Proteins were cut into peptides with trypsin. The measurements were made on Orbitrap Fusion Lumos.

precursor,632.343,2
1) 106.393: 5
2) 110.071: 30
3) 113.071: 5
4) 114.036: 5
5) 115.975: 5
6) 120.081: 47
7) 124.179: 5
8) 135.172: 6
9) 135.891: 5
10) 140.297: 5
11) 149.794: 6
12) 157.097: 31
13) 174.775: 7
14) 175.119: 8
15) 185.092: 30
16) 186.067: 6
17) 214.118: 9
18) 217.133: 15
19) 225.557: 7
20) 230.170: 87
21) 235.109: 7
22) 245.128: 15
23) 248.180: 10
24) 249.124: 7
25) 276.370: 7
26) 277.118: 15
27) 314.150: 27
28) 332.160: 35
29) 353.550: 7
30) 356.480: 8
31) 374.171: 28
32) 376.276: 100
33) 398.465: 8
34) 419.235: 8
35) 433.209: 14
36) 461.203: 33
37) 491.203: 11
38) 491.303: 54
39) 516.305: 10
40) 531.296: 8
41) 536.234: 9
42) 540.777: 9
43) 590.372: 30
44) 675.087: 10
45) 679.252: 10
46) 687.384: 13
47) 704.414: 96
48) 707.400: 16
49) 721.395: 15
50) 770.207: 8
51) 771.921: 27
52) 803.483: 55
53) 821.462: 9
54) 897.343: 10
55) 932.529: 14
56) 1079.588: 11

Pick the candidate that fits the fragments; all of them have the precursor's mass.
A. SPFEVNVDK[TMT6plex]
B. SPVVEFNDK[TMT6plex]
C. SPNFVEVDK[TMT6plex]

The answer is A, SPFEVNVDK[TMT6plex].

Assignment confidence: very strong
Fragment assignments: 120.081 (imm F), 157.097 (a2), 185.092 (b2), 214.118 (int. VN), 217.133 (int. PF-28), 230.170 (intact tag), 245.128 (int. PF), 249.124 (int. FE-28), 277.118 (int. FE), 314.150 (b3-18), 332.160 (b3), 374.171 (int. PFE), 376.276 (y1), 433.209 (a4), 461.203 (b4), 491.303 (y2), 531.296 (y7-18(2+)), 590.372 (y3), 687.384 (y4-17), 704.414 (y4), 803.483 (y5), 932.529 (y6), 1079.588 (y7)